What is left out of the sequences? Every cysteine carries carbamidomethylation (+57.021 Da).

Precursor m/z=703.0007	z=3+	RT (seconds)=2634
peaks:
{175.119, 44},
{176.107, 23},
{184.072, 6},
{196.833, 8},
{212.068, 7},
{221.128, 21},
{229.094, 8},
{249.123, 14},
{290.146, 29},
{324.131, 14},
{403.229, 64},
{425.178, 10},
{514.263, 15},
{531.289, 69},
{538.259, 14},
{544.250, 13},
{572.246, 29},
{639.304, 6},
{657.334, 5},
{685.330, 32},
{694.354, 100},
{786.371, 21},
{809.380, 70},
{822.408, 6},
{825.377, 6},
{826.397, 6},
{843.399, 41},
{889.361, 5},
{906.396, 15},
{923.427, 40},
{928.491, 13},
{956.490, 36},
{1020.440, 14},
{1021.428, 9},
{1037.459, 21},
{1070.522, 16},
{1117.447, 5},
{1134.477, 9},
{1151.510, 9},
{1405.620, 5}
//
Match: FTDAHITGLNNNDYQIDR (99%)
PTMs: none
Theoretical neutral mass: 2105.9766 Da
Precursor error: +1.7 ppm
Explained intensity: 89%
Source protein: Sterol 24-C-methyltransferase (SMACR_01214, A0A8S8ZPV5)
Protein positions: 152-169
Neutral mass: 2105.980 Da
Marked peaks:
  694.35 y5
  809.38 y6
  531.29 y4
  403.23 y3
  175.12 y1
  843.40 b8
  923.43 y7
  956.49 b9
  685.33 b6
  290.15 y2
  572.25 b5
  1037.46 y8
  221.13 a2
  786.37 b7
  1070.52 b10
  514.26 y4-NH3
  906.40 y7-NH3
  249.12 b2
  1020.44 y8-NH3
  324.13 internal DAH
  544.25 a5
  928.49 a9
  425.18 internal TDAH
  1134.48 y9-NH3
  1151.51 y9
  229.09 internal NN
  657.33 a6
  1405.62 y12-NH3

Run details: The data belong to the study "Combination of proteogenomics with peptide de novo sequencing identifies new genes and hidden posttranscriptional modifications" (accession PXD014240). Species sampled: Sordaria macrospora. Sample conditions: strain: R19027 (wild type); genotype: wild type; genome: PRJNA391581; material: mycelium; time: 7 days; medium: BMM liquid medium; method: trypsin digestion, pH 8. Digest: trypsin.